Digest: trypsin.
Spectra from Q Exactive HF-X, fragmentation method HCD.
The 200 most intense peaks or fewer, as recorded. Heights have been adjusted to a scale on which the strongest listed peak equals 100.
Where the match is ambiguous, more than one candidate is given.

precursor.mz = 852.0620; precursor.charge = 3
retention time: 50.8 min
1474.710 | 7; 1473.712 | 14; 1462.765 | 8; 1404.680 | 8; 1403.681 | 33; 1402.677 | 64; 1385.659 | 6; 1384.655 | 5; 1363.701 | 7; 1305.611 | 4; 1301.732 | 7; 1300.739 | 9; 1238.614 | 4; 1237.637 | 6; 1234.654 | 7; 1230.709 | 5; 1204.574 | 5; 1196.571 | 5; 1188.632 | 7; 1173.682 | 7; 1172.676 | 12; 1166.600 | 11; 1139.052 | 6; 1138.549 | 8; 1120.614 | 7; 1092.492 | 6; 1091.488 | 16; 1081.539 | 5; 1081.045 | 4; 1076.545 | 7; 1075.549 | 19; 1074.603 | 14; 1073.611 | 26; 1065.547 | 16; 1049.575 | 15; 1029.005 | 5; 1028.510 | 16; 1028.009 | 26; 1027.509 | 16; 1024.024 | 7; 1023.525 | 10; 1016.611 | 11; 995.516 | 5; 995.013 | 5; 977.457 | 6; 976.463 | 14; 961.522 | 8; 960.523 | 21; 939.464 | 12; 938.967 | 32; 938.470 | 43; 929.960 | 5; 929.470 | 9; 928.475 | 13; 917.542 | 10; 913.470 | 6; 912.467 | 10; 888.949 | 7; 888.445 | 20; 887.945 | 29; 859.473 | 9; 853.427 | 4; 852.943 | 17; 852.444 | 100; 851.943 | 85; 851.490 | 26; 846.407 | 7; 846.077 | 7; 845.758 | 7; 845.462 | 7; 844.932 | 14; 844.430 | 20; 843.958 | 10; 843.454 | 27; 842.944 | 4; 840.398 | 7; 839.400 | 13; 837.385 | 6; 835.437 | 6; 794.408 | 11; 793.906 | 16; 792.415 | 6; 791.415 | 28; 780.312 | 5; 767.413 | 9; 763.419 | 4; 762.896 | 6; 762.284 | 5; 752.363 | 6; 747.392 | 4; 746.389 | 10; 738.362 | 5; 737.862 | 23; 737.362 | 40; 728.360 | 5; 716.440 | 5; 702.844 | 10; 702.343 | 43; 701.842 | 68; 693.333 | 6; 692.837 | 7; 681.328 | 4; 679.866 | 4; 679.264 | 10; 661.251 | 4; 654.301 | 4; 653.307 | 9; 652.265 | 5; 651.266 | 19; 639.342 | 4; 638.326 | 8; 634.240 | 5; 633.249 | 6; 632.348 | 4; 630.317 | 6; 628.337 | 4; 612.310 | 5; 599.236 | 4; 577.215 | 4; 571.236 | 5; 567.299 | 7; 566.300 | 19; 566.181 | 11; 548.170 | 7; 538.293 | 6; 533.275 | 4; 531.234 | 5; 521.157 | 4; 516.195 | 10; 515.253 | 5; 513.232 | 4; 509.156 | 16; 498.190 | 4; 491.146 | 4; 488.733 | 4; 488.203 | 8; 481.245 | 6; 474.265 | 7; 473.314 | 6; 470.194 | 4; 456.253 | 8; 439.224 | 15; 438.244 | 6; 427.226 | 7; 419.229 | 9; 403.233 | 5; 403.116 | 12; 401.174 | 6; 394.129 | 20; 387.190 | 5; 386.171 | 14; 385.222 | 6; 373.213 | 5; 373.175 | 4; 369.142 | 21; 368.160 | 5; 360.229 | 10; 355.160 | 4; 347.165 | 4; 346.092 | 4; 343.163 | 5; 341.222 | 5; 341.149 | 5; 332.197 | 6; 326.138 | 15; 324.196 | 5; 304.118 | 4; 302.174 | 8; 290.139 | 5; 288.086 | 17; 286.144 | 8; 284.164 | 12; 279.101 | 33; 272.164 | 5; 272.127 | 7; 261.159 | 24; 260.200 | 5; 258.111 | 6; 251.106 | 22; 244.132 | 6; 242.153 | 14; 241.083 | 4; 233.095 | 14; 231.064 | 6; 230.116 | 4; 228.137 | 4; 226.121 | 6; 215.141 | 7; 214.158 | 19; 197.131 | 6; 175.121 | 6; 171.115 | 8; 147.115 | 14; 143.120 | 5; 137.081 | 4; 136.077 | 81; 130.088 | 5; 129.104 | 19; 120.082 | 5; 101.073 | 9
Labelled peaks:
147.115 → y1
261.159 → y2
332.197 → y3
419.229 → y4
566.300 → y5
681.328 → y6
752.363 → y7
839.400 → y8
976.463 → y9
488.733 → y9++
1091.488 → y10
1204.574 → y11
1402.677 → y13
701.842 → y13++
1473.712 → y14
737.362 → y14++
793.906 → y15++
844.430 → y16++
887.945 → y17++
938.470 → y18++
995.013 → y19++
1023.525 → y20++
1081.045 → y21++
1138.549 → y22++
279.101 → b2
394.129 → b3
509.156 → b4
566.181 → b5
679.264 → b6
780.312 → b7
129.104 → y1-H2O
130.088 → y1-NH3
244.132 → y2-NH3
1384.655 → y13-H2O
1385.659 → y13-NH3
692.837 → y13-H2O++
728.360 → y14-H2O++
929.960 → y18-NH3++
491.146 → b4-H2O
548.170 → b5-H2O
661.251 → b6-H2O
251.106 → a2
651.266 → a6
143.120 → GL-CO internal
171.115 → GL internal
197.131 → LT-H2O internal
215.141 → LT internal
231.064 → DD internal
272.127 → TST-H2O internal
272.164 → GLT internal
284.164 → LTS-H2O internal
286.144 → DGL internal
288.086 → DDG internal
290.139 → TST internal
302.174 → LTS internal
346.092 → DDD internal
373.213 → STLA internal
387.190 → DGLT internal
401.174 → DDGL internal
403.116 → DDDG internal
427.226 → PTID internal
120.082 → immonium F
136.077 → immonium Y
137.081 → immonium Y iso1
567.299 → y5 iso1
652.265 → a6 iso1
693.333 → y13-H2O++ iso1
702.343 → y13++ iso1
702.844 → y13++ iso2
737.862 → y14++ iso1
738.362 → y14++ iso2
794.408 → y15++ iso1
840.398 → y8 iso1
844.932 → y16++ iso1
888.445 → y17++ iso1
888.949 → y17++ iso2
938.967 → y18++ iso1
939.464 → y18++ iso2
977.457 → y9 iso1
995.516 → y19++ iso1
1024.024 → y20++ iso1
1081.539 → y21++ iso1
1092.492 → y10 iso1
1139.052 → y22++ iso1
1403.681 → y13 iso1
1404.680 → y13 iso2
1474.710 → y14 iso1
Assignment: YDDDGLTSTLAPTIDHSADFSANK
Conf.: good
PTMs: none
Calculated mass: 2553.1507 Da
Explained intensity: 51%
Cleavages seen: 21 of 23
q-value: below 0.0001
Protein match: HIT family protein (C122C_0291, A0A9Q3XSW8)
Location: 105-128
Neutral mass: 2553.164 Da
Order not fixed by the main ion series: Y1-D2, P12-T13
Likely also present: QIVENAGFEGSVIVNK, 2+, precursor 852.46. Ions: b2 242.153, b3 341.222, y3 360.229, y4 473.314, y7 716.440, y10 1049.575, y11 1120.614, y12 1234.654, y13 1363.701, y14 1462.765